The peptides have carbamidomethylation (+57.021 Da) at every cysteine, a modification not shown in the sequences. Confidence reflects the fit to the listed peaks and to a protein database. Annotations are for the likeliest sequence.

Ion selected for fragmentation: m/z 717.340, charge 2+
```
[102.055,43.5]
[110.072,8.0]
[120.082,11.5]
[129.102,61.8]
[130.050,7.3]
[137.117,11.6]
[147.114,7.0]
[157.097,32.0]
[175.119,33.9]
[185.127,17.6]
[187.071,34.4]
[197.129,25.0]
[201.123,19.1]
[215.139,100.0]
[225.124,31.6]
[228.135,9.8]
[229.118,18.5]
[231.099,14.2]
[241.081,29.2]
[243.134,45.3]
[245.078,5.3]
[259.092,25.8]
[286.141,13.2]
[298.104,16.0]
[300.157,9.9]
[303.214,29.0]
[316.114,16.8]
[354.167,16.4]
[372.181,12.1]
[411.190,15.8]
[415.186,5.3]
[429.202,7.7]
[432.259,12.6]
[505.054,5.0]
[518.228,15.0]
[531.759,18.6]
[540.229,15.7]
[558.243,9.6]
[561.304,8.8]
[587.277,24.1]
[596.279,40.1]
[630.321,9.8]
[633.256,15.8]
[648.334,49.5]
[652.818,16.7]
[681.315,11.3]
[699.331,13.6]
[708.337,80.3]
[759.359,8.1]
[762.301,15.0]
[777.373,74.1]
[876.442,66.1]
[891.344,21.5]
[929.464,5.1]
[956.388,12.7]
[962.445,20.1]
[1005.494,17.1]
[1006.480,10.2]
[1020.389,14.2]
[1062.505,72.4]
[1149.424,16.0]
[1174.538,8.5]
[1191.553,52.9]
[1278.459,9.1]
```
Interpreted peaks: 102.055 (a1), 175.119 (y1), 187.071 (int EG), 201.123 (int EV-CO), 215.139 (a2), 225.124 (b2-H2O), 229.118 (int EV), 231.099 (int EQ[+0.9840]-CO), 241.081 (int EQ[+0.9840]-H2O), 243.134 (b2), 259.092 (int EQ[+0.9840]), 286.141 (int GEV), 298.104 (int EGE-H2O), 300.157 (int LEG), 303.214 (y2), 316.114 (int EGE), 354.167 (b3-H2O), 372.181 (b3), 411.190 (b4-H2O), 415.186 (int EGEV), 429.202 (b4), 432.259 (y3), 531.759 (y9(2+)), 540.229 (b5-H2O), 558.243 (b5), 561.304 (y4), 587.277 (y10-H2O(2+)), 596.279 (y10(2+)), 630.321 (y5-H2O), 648.334 (y5), 652.818 (y11(2+)), 708.337 (precursor-H2O(2+)), 759.359 (y6-H2O), 777.373 (y6), 876.442 (y7), 1005.494 (y8), 1062.505 (y9), 1174.538 (y10-NH3), 1191.553 (y10)
Likeliest peptide: ELEGEVESEQ[+0.9840]KR
Assignment confidence: 0.99
Elemental formula: C58H96N16O26 | Calculated mass: 1432.6682 Da | Explained intensity: 75% | Cleavages seen: 11 of 11

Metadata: Taxon: Homo sapiens. The sample: material: formalin-fixed paraffin-embedded tumor tissue; clinical group: diffuse large B-cell lymphoma; mixed: patient tumor and super-SILAC cell line standard; extract: tryptic peptides, strong anion exchange fractionation. The digestion used trypsin. Ions fragmented via HCD.